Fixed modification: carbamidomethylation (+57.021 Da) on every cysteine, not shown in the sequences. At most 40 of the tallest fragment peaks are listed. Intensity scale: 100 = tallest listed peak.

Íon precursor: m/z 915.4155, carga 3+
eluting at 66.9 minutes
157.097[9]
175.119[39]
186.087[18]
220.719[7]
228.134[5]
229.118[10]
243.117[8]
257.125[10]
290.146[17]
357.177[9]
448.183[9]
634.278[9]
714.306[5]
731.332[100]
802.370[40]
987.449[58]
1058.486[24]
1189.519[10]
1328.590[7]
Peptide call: FGQDFNTFLEAGVEMAGQAPSQEDR
Chance of being right: 0.90
PTMs: none
From protein: Talin 1 (TLN1, A0A9L0T6A2)
Taxon: Equus caballus
Precursor neutral mass: 2743.225 Da
Stretches of unproven order: F1-D4, F5-E14, G17-Q18, S21-E23
Ion assignments: GV internal 157.10; y1 175.12; GQ internal 186.09; AGV internal 228.13; VE internal 229.12; AGQ internal 257.13; y2 290.15; EAGV internal 357.18; b4 448.18; y5 634.28; y6-NH3 714.31; y6 731.33; y7 802.37; y9 987.45; y10 1058.49; y11 1189.52

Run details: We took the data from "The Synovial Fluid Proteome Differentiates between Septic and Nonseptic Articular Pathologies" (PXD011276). Taxon: Equus caballus. Sample details: material: synovial fluid; health: healthy; collection: post mortem, abattoir; extract: ProteoMiner low-abundance protein enrichment, on-bead tryptic digest. Protein digestion was performed with trypsin. MS instrument: Q Exactive.